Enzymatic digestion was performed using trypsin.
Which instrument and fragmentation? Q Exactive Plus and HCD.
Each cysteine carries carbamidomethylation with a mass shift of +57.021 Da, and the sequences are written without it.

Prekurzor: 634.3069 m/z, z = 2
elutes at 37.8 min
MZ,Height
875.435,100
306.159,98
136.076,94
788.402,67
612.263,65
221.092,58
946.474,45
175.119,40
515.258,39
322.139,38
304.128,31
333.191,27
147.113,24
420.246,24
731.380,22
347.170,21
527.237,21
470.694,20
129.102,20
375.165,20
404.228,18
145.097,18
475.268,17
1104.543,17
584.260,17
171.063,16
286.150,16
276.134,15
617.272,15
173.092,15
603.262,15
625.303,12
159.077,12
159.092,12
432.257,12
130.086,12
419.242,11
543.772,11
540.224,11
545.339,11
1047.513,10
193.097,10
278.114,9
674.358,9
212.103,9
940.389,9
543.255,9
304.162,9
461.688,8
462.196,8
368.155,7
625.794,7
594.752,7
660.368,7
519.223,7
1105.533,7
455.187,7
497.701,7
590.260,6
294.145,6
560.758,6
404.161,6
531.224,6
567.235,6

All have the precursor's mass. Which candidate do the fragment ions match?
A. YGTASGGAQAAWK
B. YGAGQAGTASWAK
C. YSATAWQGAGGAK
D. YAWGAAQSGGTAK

Pick A, YGTASGGAQAAWK. Matched b and y ions: 13 for A, 5 for B, 4 for C and 2 for D.

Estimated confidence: 99%
Labelled peaks: y1 (147.11); y2 (333.19); y3 (404.23); y4 (475.27); y6 (674.36); y7 (731.38); y8 (788.40); y9 (875.44); y10 (946.47); y11 (1047.51); y12 (1104.54); b2 (221.09); b3 (322.14); y1-H2O (129.10); y1-NH3 (130.09); y11-H2O^2 (515.26); y12-H2O^2 (543.77); b3-H2O (304.13); b4-H2O (375.17); b5-H2O (462.20); b6-H2O (519.22); a2 (193.10); a3 (294.15); prec-H2O^2 (625.30); prec-NH3^2 (625.79); TA-CO internal (145.10); GT internal (159.08); TA internal (173.09); immonium Y (136.08); immonium W (159.09)